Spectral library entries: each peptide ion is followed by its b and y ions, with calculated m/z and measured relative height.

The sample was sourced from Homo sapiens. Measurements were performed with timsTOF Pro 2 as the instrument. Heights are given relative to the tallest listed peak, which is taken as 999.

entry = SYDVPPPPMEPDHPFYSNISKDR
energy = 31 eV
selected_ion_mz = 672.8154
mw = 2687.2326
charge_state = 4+
m/z	Int.	annotation
251.103	400	b2
366.130	999	b3
418.241	150	y3
465.198	205	b4
505.273	306	y4
562.251	214	b5
565.285	183	y9^2
613.812	195	y10^2
618.357	250	y5
659.304	144	b6
682.341	309	y11^2
732.400	229	y6
756.356	168	b7
788.381	159	y13^2
819.432	202	y7
918.423	140	y15^2
966.949	348	y16^2
982.495	272	y8
1015.475	186	y17^2
1064.002	217	y18^2
1112.528	70	y19^2
1129.564	113	y9
1226.616	125	y10

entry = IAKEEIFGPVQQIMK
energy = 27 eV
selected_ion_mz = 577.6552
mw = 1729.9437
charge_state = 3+
m/z	Int.	annotation
278.153	318	y2
391.237	463	y3
416.234	854	b7^2
422.241	966	y7^2
442.266	470	b4
444.745	999	b8^2
450.752	602	y8^2
493.271	146	b9^2
519.296	357	y4
524.286	284	y9^2
542.805	370	b10^2
571.309	278	b5
647.354	562	y5
670.864	404	b12^2
684.393	457	b6
746.423	516	y6
773.919	794	y13^2
809.437	457	y14^2
831.461	648	b7
843.476	496	y7
888.483	681	b8
900.497	311	y8
1047.566	165	y9

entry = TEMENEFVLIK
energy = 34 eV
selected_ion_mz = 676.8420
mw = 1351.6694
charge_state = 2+
m/z	Int.	annotation
231.098	881	b2
260.197	390	y2
362.138	128	b3
373.281	550	y3
472.349	454	y4
491.181	550	b4
605.224	128	b5
619.418	577	y5
734.266	278	b6
748.460	491	y6
862.503	593	y7
881.335	283	b7
980.403	246	b8
991.546	999	y8
1093.487	320	b9
1122.586	299	y9
1206.571	64	b10
1251.629	59	y10

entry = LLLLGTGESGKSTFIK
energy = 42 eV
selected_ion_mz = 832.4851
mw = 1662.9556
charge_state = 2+
m/z	Int.	annotation
227.175	518	b2
340.259	847	b3
407.265	651	y3
453.344	535	b4
510.365	696	b5
595.345	999	y5
611.413	553	b6
668.434	482	b7
723.440	196	y6
780.461	392	y7
797.477	214	b8
867.493	473	y8
884.509	562	b9
996.536	214	y9
1053.557	196	y10
1154.605	223	y11
1156.657	214	b12
1211.627	785	y12
1324.711	89	y13
1437.795	98	y14

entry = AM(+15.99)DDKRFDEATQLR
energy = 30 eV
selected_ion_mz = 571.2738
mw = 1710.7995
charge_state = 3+
m/z	Int.	annotation
219.080	291	b2
259.158	234	y4^2
334.107	83	b3
416.262	133	y3
449.134	280	b4
498.216	266	b8^2
517.309	255	y4
562.737	172	b9^2
568.296	198	y9^2
588.346	169	y5
598.256	270	b10^2
632.344	586	y10^2
648.780	47	b11^2
689.857	219	y11^2
712.809	190	b12^2
717.389	266	y6
733.330	158	b6
747.371	999	y12^2
769.351	194	b13^2
820.888	313	y13^2
832.416	234	y7
979.484	187	y8
1195.505	75	b10

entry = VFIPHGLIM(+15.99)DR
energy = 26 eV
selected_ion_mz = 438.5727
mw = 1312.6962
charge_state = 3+
m/z	Int.	annotation
429.219	792	y7^2
477.745	731	y8^2
534.287	865	y9^2
550.265	122	y4
607.821	719	y10^2
651.361	353	b6
663.349	609	y5
720.371	573	y6
764.445	695	b7
857.430	999	y7
954.483	707	y8

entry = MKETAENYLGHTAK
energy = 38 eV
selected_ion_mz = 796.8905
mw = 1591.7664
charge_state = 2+
m/z	Int.	annotation
260.143	999	b2
389.185	431	b3
490.233	235	b4
513.278	578	y5
561.270	333	b5
626.362	480	y6
789.425	225	y7
804.356	333	b7
903.468	411	y8
967.419	215	b8
1032.511	431	y9
1080.503	382	b9
1103.548	313	y10
1204.596	411	y11
1333.638	235	y12
1375.631	392	b12

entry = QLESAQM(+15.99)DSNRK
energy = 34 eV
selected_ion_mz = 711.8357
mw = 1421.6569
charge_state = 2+
m/z	Int.	annotation
504.289	999	y4
619.316	777	y5
657.320	916	b6
766.351	638	y6
894.410	638	y7
919.383	666	b8
965.447	805	y8
1052.479	319	y9
1181.521	305	y10

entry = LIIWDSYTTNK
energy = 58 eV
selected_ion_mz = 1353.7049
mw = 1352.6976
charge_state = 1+
m/z	Int.	annotation
362.203	657	y3
463.251	973	y4
526.339	302	b4
626.314	880	y5
641.366	723	b5
713.346	329	y6
728.398	710	b6
828.373	999	y7
891.461	565	b7
992.509	145	b8
1014.453	644	y8
1127.537	447	y9

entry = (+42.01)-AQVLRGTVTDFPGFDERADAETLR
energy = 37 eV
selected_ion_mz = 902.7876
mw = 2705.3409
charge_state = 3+
m/z	Int.	annotation
530.773	631	y9^2
589.330	273	y5
610.367	669	b5
704.357	999	y6
775.394	236	y7
812.392	481	y14^2
920.429	396	y16^2
966.484	311	b17^2
1048.998	368	y19^2
1059.516	415	b19^2
1083.579	434	b10
1175.565	726	y10

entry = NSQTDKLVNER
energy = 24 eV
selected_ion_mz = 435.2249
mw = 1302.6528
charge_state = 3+
m/z	Int.	annotation
259.140	423	y4^2
304.162	196	y2
315.682	189	y5^2
418.204	810	y3
431.188	405	b4
437.243	367	y7^2
487.767	810	y8^2
517.273	999	y4
551.796	210	y9^2
595.312	531	y10^2
630.357	395	y5
674.310	98	b6
758.452	168	y6
787.394	353	b7
873.479	161	y7
886.463	150	b8
974.527	87	y8

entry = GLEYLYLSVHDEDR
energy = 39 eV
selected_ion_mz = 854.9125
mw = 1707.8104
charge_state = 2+
m/z	Int.	annotation
290.146	506	y2
300.155	429	b3
419.188	598	y3
463.219	711	b4
534.215	577	y4
576.303	450	b5
671.274	605	y5
739.366	218	b6
770.343	556	y6
852.450	809	b7
857.375	500	y7
939.482	668	b8
970.459	999	y8
1038.551	155	b9
1133.522	577	y9
1175.609	267	b10
1246.606	331	y10
1290.636	70	b11
1409.670	176	y11
1419.679	169	b12